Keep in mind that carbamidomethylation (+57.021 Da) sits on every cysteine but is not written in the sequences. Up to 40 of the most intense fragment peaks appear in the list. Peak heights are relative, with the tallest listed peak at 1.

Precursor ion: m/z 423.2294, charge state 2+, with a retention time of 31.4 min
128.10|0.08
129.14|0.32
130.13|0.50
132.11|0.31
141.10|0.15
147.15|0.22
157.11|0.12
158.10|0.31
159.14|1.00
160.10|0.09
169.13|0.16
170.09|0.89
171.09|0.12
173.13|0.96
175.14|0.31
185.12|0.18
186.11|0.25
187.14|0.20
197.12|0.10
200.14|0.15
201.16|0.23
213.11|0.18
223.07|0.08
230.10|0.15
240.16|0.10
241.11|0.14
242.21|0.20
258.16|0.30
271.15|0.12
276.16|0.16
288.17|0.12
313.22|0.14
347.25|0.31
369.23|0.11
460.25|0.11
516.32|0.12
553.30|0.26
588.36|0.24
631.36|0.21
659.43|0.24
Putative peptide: WAGALAEK
ID confidence: 99%
PTMs: none
Elemental formula: C39H60N10O11
Error: -0.1 ppm
Share of listed intensity explained: 26%
Source protein: Universal stress protein family protein (MSMEG_5733, A0R478)
Location: 24-31
Organism: Mycolicibacterium smegmatis
Measured neutral mass: 844.444 Da
Order taken from the database: G3-A4
Peak identities: y1 at 147.15 | y2 at 276.16 | y3 at 347.25 | y4 at 460.25 | y6 at 588.36 | y7 at 659.43 | b2 at 258.16 | y1-H2O at 129.14 | y1-NH3 at 130.13 | b2-H2O at 240.16 | a2 at 230.10

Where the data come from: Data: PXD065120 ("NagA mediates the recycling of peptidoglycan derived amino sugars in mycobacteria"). The sample analysed here came from Mycolicibacterium smegmatis. Sample conditions: material: whole cells; medium: Middlebrook 7H9; time: mid-exponential phase (OD600 0.8); genotype: nagA deletion mutant. Protein digestion was performed with trypsin. The spectra were recorded on Orbitrap Fusion. Fragment masses are of low resolution, good to about 0.5 m/z.